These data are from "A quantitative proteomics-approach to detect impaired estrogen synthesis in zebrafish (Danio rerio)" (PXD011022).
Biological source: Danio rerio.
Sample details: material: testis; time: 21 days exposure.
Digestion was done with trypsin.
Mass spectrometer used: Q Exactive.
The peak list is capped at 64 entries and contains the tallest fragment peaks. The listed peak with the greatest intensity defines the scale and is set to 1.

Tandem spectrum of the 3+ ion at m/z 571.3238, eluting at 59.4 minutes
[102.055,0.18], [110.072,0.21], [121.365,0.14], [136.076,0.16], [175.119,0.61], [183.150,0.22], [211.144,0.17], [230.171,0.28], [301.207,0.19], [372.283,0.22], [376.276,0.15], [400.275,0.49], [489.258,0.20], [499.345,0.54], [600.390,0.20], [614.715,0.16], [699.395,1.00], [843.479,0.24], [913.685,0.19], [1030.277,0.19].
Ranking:
#1 [TMT6plex]-AVVTENGLPIQWR [very strong]
Theoretical neutral mass: 1710.9620 Da
Share of listed intensity explained: 79%
Peaks accounted for:
175.119,y1
489.258,y3
699.395,y5
301.207,b1
400.275,b2
499.345,b3
600.390,b4
843.479,b6
372.283,a2
183.150,internal LP-CO
211.144,internal LP
102.055,imm E
230.171,whole tag